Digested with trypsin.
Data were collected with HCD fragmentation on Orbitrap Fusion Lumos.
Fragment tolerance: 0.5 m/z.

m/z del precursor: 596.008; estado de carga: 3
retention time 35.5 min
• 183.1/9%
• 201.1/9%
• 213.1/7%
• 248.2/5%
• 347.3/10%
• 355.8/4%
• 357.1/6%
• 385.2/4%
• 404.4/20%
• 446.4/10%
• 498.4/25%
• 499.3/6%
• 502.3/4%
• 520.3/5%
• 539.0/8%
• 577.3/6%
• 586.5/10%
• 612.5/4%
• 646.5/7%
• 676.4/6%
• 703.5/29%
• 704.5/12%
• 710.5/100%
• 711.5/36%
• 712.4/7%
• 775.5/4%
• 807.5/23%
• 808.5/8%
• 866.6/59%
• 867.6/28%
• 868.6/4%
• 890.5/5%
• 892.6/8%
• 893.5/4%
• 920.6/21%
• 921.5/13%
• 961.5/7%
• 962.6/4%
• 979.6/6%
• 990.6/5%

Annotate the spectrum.
248.2 -> y2 +TK, 347.3 -> y3 +V, 446.4 -> y4 +V, 646.5 -> y6 +SI, 703.5 -> y7 +G, 866.6 -> y8 +Y, 979.6 -> y9 +I, 539.0 -> y10^2 +P, 385.2 -> b3 +REV, 498.4 -> b4 +L, 710.5 -> b6 +PD, 355.8 -> b6^2, 807.5 -> b7 +P, 404.4 -> b7^2, 920.6 -> b8 +I, 577.3 -> b5-H2O, 892.6 -> a8, 499.3 -> b4 M+1, 704.5 -> y7 M+1, 711.5 -> b6 M+1, 808.5 -> b7 M+1, 867.6 -> y8 M+1, 921.5 -> b8 M+1

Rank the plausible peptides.
REVLPDPIYGSIVVTK - 99%

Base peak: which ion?
The ion observed at m/z 710.5 is b6. It represents the first 6 residues (REVLPD), charge 1+.

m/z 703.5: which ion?
The ion observed at m/z 703.5 is y7. It represents the last 7 residues (GSIVVTK), charge 1+.

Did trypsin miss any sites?
The missed-cleavage count is 1, with no cut after R1.

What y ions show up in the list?
y2, y3, y4, y6, y7, y8, y9 and y10.